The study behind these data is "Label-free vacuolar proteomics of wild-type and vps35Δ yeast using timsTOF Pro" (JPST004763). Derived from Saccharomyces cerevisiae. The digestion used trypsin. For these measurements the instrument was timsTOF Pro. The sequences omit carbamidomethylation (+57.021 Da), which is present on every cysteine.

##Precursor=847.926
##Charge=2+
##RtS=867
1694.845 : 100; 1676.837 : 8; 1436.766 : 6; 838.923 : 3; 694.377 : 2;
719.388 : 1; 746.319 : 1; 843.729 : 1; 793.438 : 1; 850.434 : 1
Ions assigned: y6 (694.377); y7 (793.438); y13 (1436.766); b6 (746.319); precursor-H2O²⁺ (838.923); precursor (1694.845)
Best hit: EETKEEGVVGLDVYK
Estimated probability: 0.90
Chemical formula: C74H119N17O28
Share of listed intensity explained: 91%
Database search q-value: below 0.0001
Protein match: ATP-dependent bile acid permease (YBT1, P32386)
Location: 1000-1014
Taxon: Saccharomyces cerevisiae
Precursor neutral mass: 1693.837 Da
Stretches of unproven order: T3-E6, G7-V8, G10-K15